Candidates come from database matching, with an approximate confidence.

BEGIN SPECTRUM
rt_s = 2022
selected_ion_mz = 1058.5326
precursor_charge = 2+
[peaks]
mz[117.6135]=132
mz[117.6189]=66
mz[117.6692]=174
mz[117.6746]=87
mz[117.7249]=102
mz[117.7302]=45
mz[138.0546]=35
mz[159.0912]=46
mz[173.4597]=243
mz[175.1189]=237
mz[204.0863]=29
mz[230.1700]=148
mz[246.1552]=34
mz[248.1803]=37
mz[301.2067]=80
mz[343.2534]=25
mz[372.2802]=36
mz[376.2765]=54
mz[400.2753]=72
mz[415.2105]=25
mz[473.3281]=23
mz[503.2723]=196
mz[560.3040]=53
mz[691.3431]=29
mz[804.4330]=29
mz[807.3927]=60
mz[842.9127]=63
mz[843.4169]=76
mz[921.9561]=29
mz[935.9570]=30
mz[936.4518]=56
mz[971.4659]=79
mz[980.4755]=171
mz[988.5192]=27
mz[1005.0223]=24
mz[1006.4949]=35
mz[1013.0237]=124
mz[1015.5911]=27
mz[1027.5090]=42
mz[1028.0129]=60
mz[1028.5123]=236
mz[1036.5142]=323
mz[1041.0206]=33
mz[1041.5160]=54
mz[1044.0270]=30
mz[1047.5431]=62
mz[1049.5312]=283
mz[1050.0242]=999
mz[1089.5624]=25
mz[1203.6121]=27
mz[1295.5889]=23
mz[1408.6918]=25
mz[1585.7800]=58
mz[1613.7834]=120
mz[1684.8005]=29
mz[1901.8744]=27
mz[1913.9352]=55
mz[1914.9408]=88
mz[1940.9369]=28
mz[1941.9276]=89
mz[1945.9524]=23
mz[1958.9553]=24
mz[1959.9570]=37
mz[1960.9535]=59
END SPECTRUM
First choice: none found
Neutral mass: 2115.051 Da

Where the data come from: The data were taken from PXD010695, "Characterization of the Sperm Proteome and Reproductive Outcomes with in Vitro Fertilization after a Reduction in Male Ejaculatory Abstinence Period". Sample species: Homo sapiens. Sample details: material: sperm from semen; clinical group: normal. The enzyme used for digestion was trypsin. Which instrument and fragmentation? Orbitrap Fusion and HCD.